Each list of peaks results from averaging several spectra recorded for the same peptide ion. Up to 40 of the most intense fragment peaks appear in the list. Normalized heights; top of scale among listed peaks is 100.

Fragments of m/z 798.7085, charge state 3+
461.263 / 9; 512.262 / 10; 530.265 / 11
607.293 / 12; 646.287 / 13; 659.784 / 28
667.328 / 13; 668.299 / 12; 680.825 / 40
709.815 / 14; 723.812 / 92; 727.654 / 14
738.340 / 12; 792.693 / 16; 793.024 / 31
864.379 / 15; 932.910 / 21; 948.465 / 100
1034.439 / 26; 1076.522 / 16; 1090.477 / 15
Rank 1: TLDTVHHDDFHQPNFEGGSIK 90%
Theoretical neutral mass: 2393.1036 Da
Explained intensity: 88%
Protein: Phospholipase D alpha 1 (PLD1, Q43270)
Protein positions: 379-399
Protein's organism: Zea mays
Order not shown by the fragments: T1-L2, D3-V5, H7-D8, P13-E16, G17-K21
Marked peaks:
461.263 / 9 = y5+; 512.262 / 10 = b5-H2O+; 530.265 / 11 = n/a
607.293 / 12 = y11++; 646.287 / 13 = n/a; 659.784 / 28 = b11++
667.328 / 13 = b6+; 668.299 / 12 = n/a; 680.825 / 40 = y12++
709.815 / 14 = n/a; 723.812 / 92 = b12++; 727.654 / 14 = n/a
738.340 / 12 = y13++; 792.693 / 16 = parent-H2O+++; 793.024 / 31 = parent-NH3+++
864.379 / 15 = y15++; 932.910 / 21 = y16++; 948.465 / 100 = y9+
1034.439 / 26 = b9+; 1076.522 / 16 = y10+; 1090.477 / 15 = y19++

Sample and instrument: The sample material stems from Zea mays. The spectra were recorded with CID fragmentation.